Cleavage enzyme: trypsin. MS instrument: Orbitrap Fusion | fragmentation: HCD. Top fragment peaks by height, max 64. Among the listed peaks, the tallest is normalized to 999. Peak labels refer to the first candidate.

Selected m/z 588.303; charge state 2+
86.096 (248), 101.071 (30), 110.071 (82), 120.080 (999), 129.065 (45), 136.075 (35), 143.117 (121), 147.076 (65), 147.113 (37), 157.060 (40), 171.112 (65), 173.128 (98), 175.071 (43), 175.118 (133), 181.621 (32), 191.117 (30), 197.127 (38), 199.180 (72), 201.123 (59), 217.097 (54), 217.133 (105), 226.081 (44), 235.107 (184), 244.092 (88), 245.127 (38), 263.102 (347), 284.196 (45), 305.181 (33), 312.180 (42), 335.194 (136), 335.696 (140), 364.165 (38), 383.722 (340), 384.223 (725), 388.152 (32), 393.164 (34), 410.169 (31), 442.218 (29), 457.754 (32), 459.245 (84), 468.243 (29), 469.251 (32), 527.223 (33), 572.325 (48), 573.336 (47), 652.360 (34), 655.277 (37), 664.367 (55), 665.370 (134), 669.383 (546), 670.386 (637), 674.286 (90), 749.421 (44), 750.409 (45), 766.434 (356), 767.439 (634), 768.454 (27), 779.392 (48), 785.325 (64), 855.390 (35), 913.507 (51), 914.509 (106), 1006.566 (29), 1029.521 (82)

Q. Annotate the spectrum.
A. 175.12 is y1 | 312.18 is y2 | 459.25 is y3 | 572.33 is y4 | 669.38 is y5 | 335.19 is y5(2+) | 766.43 is y6 | 383.72 is y6(2+) | 913.51 is y7 | 263.10 is b2 | 410.17 is b3 | 442.22 is y3-NH3 | 652.36 is y5-NH3 | 235.11 is a2 | 217.13 is int. FP-CO | 245.13 is int. FP | 86.10 is Imm-L/I | 110.07 is Imm-H | 120.08 is Imm-F

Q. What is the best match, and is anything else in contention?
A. FDFPPIFHR (99%)

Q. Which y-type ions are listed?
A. y1, y2, y3, y4, y5, y6 and y7.

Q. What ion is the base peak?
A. The ion Imm-F accounts for m/z 120.080: the immonium ion of phenylalanine.

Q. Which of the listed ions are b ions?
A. b2 and b3.